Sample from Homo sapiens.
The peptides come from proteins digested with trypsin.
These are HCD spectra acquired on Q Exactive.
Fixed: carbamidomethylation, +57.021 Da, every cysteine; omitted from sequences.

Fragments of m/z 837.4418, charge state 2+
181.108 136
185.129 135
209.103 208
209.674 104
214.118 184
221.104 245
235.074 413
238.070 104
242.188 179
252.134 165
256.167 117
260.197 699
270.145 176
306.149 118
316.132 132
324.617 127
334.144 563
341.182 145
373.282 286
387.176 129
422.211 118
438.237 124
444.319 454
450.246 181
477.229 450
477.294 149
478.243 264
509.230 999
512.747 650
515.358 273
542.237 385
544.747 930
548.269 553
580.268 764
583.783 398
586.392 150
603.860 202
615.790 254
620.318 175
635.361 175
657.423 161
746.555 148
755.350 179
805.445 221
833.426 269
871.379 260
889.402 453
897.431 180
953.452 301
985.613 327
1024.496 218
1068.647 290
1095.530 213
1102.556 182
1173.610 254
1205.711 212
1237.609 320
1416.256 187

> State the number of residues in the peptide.
Residues: 16.

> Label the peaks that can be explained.
260.197 → y2 +LK
373.282 → y3 +L
444.319 → y4 +A
515.358 → y5 +A
586.392 → y6 +A
657.423 → y7 +A
985.613 → y10 +SLQ
635.361 → y12++ +HM[Oxidation]
235.074 → b2 +M[Oxidation]S
334.144 → b3 +V
542.237 → b5 +AH
889.402 → b8 +M[Oxidation]SL
509.230 → b9++ +Q
544.747 → b10++ +A
580.268 → b11++ +A
615.790 → b12++ +A
242.188 → y2-H2O
1068.647 → y11-CH4SO
1205.711 → y12-CH4SO
270.145 → b3-CH4SO
316.132 → b3-H2O
341.182 → b4-CH4SO
387.176 → b4-H2O
478.243 → b5-CH4SO
871.379 → b8-H2O
953.452 → b9-CH4SO
1024.496 → b10-CH4SO
1095.530 → b11-CH4SO
1237.609 → b13-CH4SO
306.149 → a3
805.445 → precursor-CH4SO++
181.108 → int AH-CO
185.129 → int AL
209.103 → int AH
214.118 → int AAA
256.167 → int AAL

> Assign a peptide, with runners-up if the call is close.
M[Oxidation]SVAHM[Oxidation]SLQAAAALLK
Reliability: 99%